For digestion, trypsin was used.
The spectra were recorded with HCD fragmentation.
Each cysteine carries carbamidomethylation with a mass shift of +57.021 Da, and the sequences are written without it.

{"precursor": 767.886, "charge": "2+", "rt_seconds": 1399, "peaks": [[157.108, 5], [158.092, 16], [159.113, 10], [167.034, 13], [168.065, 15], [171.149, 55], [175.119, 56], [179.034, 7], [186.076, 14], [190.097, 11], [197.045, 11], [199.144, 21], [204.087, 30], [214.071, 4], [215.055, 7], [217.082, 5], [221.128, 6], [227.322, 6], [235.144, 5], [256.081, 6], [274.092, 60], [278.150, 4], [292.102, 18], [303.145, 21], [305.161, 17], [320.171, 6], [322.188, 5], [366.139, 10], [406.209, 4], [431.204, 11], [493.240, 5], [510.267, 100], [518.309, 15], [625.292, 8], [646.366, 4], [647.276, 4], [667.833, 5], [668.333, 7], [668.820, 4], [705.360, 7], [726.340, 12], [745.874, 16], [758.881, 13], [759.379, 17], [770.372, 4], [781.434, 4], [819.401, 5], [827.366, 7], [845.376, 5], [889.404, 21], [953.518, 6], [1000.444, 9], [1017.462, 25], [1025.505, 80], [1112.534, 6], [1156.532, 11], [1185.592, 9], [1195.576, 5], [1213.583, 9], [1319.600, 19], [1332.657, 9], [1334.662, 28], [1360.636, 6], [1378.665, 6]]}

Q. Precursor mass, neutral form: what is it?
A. Multiplying (m/z − 1.00728) by 2 gives a neutral mass of 1533.757 Da.

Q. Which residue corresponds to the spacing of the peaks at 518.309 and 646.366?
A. A residue mass of 128.059, that of glutamine (Q), matches the observed gap of 128.057.

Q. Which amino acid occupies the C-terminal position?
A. R, that is, arginine.

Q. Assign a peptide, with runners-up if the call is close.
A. {"VVYRQYTDSTFR": "99%"}

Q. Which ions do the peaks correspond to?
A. 175.119 [y1 +R], 322.188 [y2 +F], 510.267 [y4 +ST], 625.292 [y5 +D], 726.340 [y6 +T], 889.404 [y7 +Y], 1017.462 [y8 +Q], 668.820 [y10++ +YR], 199.144 [b2 +VV], 518.309 [b4 +YR], 646.366 [b5 +Q], 1025.505 [b8 +YTD], 1112.534 [b9 +S], 1213.583 [b10 +T], 157.108 [y1-H2O], 158.092 [y1-NH3], 305.161 [y2-NH3], 406.209 [y3-NH3], 493.240 [y4-NH3], 1000.444 [y8-NH3], 1156.532 [y9-NH3], 1319.600 [y10-NH3], 1195.576 [b10-H2O], 171.149 [a2], 1185.592 [a10], 758.881 [prec-H2O++], 759.379 [prec-NH3++], 217.082 [int. TD], 320.171 [int. YR]